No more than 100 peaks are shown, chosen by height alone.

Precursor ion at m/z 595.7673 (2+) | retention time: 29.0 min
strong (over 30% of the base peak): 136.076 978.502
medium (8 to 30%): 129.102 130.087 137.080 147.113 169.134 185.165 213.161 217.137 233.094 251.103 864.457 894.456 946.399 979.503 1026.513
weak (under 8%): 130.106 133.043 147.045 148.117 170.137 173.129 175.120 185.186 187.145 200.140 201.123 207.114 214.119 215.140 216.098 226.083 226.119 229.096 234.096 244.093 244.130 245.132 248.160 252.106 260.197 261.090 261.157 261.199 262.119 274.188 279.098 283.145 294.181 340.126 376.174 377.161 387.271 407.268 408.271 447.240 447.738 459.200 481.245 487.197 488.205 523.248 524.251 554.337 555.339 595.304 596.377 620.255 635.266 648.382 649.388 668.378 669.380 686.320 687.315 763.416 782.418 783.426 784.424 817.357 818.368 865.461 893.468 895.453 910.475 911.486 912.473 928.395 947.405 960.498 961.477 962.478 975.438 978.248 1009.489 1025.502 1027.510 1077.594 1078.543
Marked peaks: 147.113 y(1), 261.157 y(2), 523.248 y(4), 686.320 y(5), 817.357 y(6), 946.399 y(7), 245.132 b(2), 129.102 y(1)-H2O, 130.087 y(1)-NH3, 244.130 y(2)-NH3, 928.395 y(7)-H2O, 217.137 a(2), 136.076 imm Y, 130.106 y(1)-H2O isotope, 137.080 imm Y isotope, 148.117 y(1) isotope, 524.251 y(4) isotope, 947.405 y(7) isotope
Candidate: LMEMYFDNK
Reliability: near certain, 99%
Monoisotopic mass: 1189.5148 Da
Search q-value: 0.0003
Observed mass: 1189.520 Da
Stretches of unproven order: L1-M2, F6-D7
Another precursor seems to contribute: YDQNNFFLK/2 at m/z 594.79, with 260.197 y(2), 279.098 b(2), 407.268 y(3), 554.337 y(4), 668.378 y(5), 782.418 y(6), 910.475 y(7), 1025.502 y(8)

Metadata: Sample conditions: organism: Plasmodium falciparum; strain: NF54; extract: streptavidin pull-down of biotinylated proteins; method: nanoLC-MS/MS Orbitrap Exploris 480 DDA positive mode. Proteins were digested with trypsin. Fragmentation | HCD.